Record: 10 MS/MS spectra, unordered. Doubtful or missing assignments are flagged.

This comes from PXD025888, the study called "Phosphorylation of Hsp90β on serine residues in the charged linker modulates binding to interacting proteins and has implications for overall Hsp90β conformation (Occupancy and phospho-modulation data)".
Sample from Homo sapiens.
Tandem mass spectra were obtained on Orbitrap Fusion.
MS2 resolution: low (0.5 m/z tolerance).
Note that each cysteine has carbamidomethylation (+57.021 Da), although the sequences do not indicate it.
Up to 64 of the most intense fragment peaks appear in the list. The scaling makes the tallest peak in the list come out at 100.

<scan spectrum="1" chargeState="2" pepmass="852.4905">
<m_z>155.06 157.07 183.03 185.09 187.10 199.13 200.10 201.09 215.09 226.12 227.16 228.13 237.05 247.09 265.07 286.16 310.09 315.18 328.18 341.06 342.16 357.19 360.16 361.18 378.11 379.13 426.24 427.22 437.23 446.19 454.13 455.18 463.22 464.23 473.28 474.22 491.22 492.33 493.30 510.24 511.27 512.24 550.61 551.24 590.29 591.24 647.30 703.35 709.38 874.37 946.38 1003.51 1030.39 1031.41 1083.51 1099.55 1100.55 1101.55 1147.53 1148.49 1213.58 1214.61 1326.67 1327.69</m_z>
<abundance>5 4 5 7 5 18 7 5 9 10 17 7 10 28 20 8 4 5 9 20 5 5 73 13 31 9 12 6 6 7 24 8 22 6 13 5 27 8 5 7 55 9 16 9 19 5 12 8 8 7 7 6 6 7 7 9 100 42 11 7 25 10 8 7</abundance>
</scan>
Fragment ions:
y1	155.06
y2	286.16
y4	511.27
y5	647.30
y7	874.37
y8	1003.51
y9	1100.55
y9++	550.61
y10	1213.58
y11	1326.67
b2	265.07
b3	378.11
b4	491.22
y9-NH3	1083.51
b2-H2O	247.09
b3-H2O	360.16
b4-H2O	473.28
a2	237.05
a4	463.22
b3-H2O isotope	361.18
b3 isotope	379.13
b4 isotope	492.33
y4 isotope	512.24
y9 isotope	1101.55
y10 isotope	1214.61
y11 isotope	1327.69
Best hit: YTIIIPENLK[+8.0142]PQMK[+8.0142]
Confidence: high
PTMs: a heavy SILAC label on K10 and a heavy SILAC label on K14; Bonds covered: 10 of 13; Protein's organism: Homo sapiens

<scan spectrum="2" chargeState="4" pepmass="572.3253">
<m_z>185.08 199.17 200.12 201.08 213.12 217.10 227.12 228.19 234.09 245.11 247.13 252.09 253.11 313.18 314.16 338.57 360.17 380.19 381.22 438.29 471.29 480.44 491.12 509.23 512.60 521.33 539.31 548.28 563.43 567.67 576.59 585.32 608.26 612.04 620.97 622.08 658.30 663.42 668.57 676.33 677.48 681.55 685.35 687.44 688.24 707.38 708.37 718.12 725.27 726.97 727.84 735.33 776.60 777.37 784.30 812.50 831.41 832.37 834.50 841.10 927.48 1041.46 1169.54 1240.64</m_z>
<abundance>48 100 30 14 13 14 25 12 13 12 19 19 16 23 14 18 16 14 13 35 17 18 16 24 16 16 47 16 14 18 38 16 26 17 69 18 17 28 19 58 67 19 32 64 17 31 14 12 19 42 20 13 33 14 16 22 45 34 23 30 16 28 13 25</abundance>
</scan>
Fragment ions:
y1	185.08
y3	381.22
y4	438.29
y5	539.31
y6	676.33
y7	812.50
y8	927.48
y9	1041.46
y10	1169.54
y10++	585.32
y11	1240.64
y11++	620.97
y12++	677.48
y13++	726.97
y14++	776.60
y15++	841.10
y19+++	687.44
y20+++	725.27
b2	227.12
b7	735.33
b8	834.50
y6-H2O	658.30
a2	199.17
a7	707.38
y5-H2O or y9++	521.33
y12-H2O++ or b19+++	668.57
Best hit: IIAGDK[+8.0142]EVVIAQNDK[+8.0142]HTGPVR[+10.0083]
Confidence: high
PTMs: a heavy SILAC label on K6, a heavy SILAC label on K15 and a heavy SILAC label on R21; Bonds covered: 16 of 20; Protein's organism: Homo sapiens

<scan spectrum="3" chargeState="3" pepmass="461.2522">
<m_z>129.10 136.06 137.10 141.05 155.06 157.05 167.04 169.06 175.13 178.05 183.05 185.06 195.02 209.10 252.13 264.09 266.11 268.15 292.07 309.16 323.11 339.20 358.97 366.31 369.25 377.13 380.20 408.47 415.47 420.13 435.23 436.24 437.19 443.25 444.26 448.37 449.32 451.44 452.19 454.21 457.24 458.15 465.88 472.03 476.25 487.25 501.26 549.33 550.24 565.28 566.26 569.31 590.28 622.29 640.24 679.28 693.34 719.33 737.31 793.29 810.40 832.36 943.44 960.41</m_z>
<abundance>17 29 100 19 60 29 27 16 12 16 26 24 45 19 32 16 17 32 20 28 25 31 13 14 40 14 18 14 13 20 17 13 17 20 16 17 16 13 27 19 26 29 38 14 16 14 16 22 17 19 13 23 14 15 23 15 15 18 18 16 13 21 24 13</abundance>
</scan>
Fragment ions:
y1	155.06
y2	268.15
y3	339.20
y4	476.25
y5	590.28
y6	719.33
y7	832.36
y8	960.41
y1-H2O	137.10
Best hit: LNGHQLENHALK[+8.0142]
Confidence: high
PTMs: a heavy SILAC label on K12; Bonds covered: 8 of 11; Protein's organism: Homo sapiens

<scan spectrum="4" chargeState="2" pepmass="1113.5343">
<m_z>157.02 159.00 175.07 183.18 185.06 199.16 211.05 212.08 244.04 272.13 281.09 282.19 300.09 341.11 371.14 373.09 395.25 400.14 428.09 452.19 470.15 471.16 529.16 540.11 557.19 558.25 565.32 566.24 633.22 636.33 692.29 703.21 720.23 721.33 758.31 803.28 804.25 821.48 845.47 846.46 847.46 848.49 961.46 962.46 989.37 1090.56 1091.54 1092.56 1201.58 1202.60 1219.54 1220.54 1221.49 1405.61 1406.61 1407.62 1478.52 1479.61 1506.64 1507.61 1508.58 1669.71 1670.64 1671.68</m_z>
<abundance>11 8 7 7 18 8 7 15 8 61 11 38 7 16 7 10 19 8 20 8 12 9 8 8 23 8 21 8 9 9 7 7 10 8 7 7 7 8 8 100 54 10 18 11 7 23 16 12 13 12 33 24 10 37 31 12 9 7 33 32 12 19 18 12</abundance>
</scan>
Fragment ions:
y2	282.19
y3	395.25
y5	565.32
y6	636.33
y8	846.46
y9	961.46
y10	1090.56
y11	1219.54
y12	1405.61
y13	1506.64
y14	1669.71
b4	428.09
b5	557.19
b6	720.23
y11-H2O	1201.58
b3-H2O	281.09
b5-NH3	540.11
b6-NH3	703.21
b7-H2O	803.28
b7-NH3	804.25
b8-H2O	989.37
a2	157.02
a4	400.14
a5	529.16
a6	692.29
y1 or b2	185.06
immonium W	159.00
b5 isotope	558.25
y5 isotope	566.24
y8 isotope	847.46
y9 isotope	962.46
y10 isotope	1091.54
y11 isotope	1220.54
y12 isotope	1406.61
y13 isotope	1507.61
y14 isotope	1670.64
Best hit: SPNEEYTWEEDPLAGIIPR[+10.0083]
Confidence: high
PTMs: a heavy SILAC label on R19; Bonds covered: 12 of 18; Protein's organism: Homo sapiens

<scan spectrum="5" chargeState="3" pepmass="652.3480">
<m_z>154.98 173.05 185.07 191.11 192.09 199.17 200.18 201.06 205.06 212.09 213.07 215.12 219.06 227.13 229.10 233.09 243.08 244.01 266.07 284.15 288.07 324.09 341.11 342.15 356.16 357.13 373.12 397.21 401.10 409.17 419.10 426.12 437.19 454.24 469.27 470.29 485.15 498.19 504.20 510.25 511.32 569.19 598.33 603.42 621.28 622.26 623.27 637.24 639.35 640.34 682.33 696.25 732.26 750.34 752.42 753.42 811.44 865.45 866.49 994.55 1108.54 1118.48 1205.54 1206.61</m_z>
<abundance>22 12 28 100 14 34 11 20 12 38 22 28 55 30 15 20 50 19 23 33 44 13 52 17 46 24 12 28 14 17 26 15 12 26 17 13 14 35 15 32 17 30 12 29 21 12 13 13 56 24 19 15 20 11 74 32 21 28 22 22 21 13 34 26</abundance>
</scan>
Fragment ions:
y1	154.98
y2	284.15
y3	397.21
y3++	199.17
y4	510.25
y5	639.35
y6	752.42
y7	865.45
y8	994.55
y8++	498.19
y9	1108.54
y10	1205.54
y10++	603.42
b2	219.06
b6	637.24
b7	750.34
y2-H2O	266.07
b2-H2O	201.06
b5-H2O	504.20
b7-H2O	732.26
a2	191.11
y5 isotope	640.34
y6 isotope	753.42
y10 isotope	1206.61
Best hit: AFMTADLPNELIELLEK[+8.0142]
Confidence: high
PTMs: a heavy SILAC label on K17; Bonds covered: 12 of 16

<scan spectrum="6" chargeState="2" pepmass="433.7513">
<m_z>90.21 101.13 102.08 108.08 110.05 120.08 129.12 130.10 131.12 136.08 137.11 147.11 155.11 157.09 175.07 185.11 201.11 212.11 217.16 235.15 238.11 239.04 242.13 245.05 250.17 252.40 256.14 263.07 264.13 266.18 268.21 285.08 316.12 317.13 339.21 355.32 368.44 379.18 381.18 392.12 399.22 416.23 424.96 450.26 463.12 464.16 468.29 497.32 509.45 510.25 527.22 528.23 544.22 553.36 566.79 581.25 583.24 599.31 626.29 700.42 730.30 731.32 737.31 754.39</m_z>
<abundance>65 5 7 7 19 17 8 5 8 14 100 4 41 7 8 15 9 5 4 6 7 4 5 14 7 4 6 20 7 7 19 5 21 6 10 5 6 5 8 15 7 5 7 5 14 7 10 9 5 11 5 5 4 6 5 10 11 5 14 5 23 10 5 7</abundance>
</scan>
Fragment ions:
y1	155.11
y2	268.21
y3	339.21
y4	468.29
y5	583.24
y6	730.30
b3	399.22
b4	528.23
b5	599.31
y1-H2O	137.11
y2-H2O	250.17
y4-H2O	450.26
b2-H2O	266.18
b3-H2O	381.18
b4-H2O	510.25
b5-H2O	581.25
a2	256.14
immonium F	120.08
y6 isotope	731.32
Best hit: K[+8.0142]FDEALK[+8.0142]
Confidence: high
PTMs: a heavy SILAC label on K1 and a heavy SILAC label on K7; Bonds covered: 6 of 6; Protein's organism: Homo sapiens

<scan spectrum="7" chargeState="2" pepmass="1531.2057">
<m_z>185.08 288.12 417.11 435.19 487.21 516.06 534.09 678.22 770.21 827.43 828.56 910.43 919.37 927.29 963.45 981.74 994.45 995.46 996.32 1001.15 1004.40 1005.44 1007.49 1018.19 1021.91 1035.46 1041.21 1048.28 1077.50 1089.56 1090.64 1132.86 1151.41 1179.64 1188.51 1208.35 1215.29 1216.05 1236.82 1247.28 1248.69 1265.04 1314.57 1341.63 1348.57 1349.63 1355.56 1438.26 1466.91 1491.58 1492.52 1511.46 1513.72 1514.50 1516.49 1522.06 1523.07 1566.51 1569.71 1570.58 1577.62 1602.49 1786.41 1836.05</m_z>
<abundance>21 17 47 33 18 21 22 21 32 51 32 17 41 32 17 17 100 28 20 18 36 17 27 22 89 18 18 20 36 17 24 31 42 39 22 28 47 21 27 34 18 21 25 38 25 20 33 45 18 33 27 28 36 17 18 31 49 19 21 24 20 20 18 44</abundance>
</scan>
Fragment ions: no assignments
Best hit: no reliable match

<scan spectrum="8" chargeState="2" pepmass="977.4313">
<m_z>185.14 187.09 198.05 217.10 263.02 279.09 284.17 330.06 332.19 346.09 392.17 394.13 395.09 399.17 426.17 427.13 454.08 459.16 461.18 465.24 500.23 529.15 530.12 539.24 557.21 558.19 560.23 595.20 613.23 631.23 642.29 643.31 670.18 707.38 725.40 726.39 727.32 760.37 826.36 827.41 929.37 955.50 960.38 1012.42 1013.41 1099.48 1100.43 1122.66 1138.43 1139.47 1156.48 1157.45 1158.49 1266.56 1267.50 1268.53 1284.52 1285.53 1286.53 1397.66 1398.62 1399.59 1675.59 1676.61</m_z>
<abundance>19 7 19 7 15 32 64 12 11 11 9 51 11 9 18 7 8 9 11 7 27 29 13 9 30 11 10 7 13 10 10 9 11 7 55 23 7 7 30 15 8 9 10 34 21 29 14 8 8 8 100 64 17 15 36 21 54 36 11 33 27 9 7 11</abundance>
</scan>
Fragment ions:
y1	185.14
y2	284.17
y3	399.17
y4	500.23
y6	725.40
y7	826.36
y8	955.50
y9	1012.42
y10	1099.48
y11	1156.48
y12	1284.52
y13	1397.66
b2	279.09
b3	394.13
b4	557.21
b5	670.18
y6-H2O	707.38
y11-H2O	1138.43
y11-NH3	1139.47
y12-H2O	1266.56
b4-H2O	539.24
a4	529.15
a5	642.29
b3 isotope	395.09
b4 isotope	558.19
y6 isotope	726.39
y7 isotope	827.41
y9 isotope	1013.41
y10 isotope	1100.43
y11 isotope	1157.45
y12 isotope	1285.53
y13 isotope	1398.62
Best hit: M[+15.9949]MDYLQGSGETPQTDVR[+10.0083]
Confidence: low
Also possible: MM[+15.9949]DYLQGSGETPQTDVR[+10.0083] [low]
These differ only in where the modification sits.
Protein's organism: Homo sapiens

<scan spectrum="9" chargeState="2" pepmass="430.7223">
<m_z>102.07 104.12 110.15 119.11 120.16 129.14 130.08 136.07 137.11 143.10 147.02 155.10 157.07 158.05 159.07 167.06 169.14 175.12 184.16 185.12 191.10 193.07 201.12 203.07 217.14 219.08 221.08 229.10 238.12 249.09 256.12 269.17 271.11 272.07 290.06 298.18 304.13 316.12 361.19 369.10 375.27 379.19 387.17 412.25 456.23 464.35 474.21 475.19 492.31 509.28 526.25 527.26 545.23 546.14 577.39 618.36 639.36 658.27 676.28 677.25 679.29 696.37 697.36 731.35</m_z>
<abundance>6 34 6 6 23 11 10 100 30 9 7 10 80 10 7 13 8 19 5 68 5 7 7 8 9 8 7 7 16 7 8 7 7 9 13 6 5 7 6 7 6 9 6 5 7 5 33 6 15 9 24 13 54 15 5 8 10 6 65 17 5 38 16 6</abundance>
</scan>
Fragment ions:
y2	256.12
y4	474.21
y5	545.23
y6	676.28
b3	316.12
y2-H2O	238.12
b3-H2O	298.18
a2	157.07
b2-H2O or y1-H2O	167.06
y1 or b2	185.12
immonium M	104.12
y4 isotope	475.19
y5 isotope	546.14
y6 isotope	677.25
Best hit: ALMASMAR[+10.0083]
Confidence: high
PTMs: a heavy SILAC label on R8; Bonds covered: 4 of 7; Protein's organism: Homo sapiens

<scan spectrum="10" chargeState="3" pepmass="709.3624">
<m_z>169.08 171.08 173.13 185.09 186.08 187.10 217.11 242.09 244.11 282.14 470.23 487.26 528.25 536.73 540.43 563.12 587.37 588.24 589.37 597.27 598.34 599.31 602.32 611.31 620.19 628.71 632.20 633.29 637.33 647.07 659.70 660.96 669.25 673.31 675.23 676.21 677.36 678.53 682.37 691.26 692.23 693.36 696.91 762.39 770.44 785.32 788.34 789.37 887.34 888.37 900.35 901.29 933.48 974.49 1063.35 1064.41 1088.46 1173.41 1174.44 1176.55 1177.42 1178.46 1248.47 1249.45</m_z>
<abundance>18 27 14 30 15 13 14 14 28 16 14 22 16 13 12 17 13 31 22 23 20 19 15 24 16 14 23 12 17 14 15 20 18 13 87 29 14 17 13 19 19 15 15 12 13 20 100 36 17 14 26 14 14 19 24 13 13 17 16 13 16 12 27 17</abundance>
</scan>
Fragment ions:
y1	185.09
y4	487.26
y4++	244.11
y5	588.24
y6	675.23
y7	788.34
y8	887.34
y9	974.49
y10	1088.46
b6	673.31
b7	770.44
b11++	620.19
y2-NH3	282.14
y4-NH3	470.23
b11-H2O++	611.31
b12-H2O++	660.96
y13-H3PO4++ or y12++	678.53
y6 isotope	676.21
y7 isotope	789.37
Best hit: K[+8.0142]K[+8.0142]TTPTPS[+79.9663]TNSVLSTSTNR[+10.0083]
Confidence: very low
Also possible: K[+8.0142]K[+8.0142]TTPT[+79.9663]PSTNSVLSTSTNR[+10.0083] [very low]; K[+8.0142]K[+8.0142]TT[+79.9663]PTPSTNSVLSTSTNR[+10.0083] [very low]; K[+8.0142]K[+8.0142]TTPTPSTNS[+79.9663]VLSTSTNR[+10.0083] [very low]
These differ only in where the modification sits.
Protein's organism: Homo sapiens